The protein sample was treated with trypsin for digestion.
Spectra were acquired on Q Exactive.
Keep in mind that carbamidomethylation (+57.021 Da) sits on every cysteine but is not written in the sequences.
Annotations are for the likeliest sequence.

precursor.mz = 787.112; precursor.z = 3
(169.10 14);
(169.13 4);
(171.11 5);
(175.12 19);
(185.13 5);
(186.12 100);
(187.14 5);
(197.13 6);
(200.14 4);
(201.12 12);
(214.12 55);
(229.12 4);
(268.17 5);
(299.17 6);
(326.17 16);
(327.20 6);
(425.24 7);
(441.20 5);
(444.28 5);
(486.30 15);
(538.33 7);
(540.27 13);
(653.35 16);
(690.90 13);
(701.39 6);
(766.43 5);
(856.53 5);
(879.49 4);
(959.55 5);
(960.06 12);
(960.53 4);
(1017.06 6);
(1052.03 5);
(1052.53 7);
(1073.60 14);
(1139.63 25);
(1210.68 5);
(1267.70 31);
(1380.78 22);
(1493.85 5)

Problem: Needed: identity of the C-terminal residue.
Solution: R, arginine.

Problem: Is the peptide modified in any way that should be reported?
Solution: Modifications to report: none.

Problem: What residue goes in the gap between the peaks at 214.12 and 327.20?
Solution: The peaks are 113.08 apart, matching leucine or isoleucine (L/I) with residue mass 113.08.

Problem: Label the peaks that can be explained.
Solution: 175.12 -> y1 +R; 486.30 -> y4 +PTL; 856.53 -> y7 +KLE; 1139.63 -> y10 +PAD; 1210.68 -> y11 +A; 1267.70 -> y12 +G; 1380.78 -> y13 +L; 690.90 -> y13(2+); 1493.85 -> y14 +I; 959.55 -> y18(2+); 1017.06 -> y19(2+) +D; 1073.60 -> y20(2+) +I; 214.12 -> b2 +NV; 327.20 -> b3 +I; 299.17 -> y5-H2O(2+); 186.12 -> a2; 169.10 -> internal-AP; 171.11 -> internal-LG; 201.12 -> internal-ID-CO; 229.12 -> internal-ID; 326.17 -> internal-IDP; 425.24 -> internal-VIDP; 441.20 -> internal-DPLD; 538.33 -> internal-PLDVI

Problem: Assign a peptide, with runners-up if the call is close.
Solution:
1. NVIDPLDVILGAPADKLEPTLR 99%

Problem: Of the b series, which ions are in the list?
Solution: b2 and b3.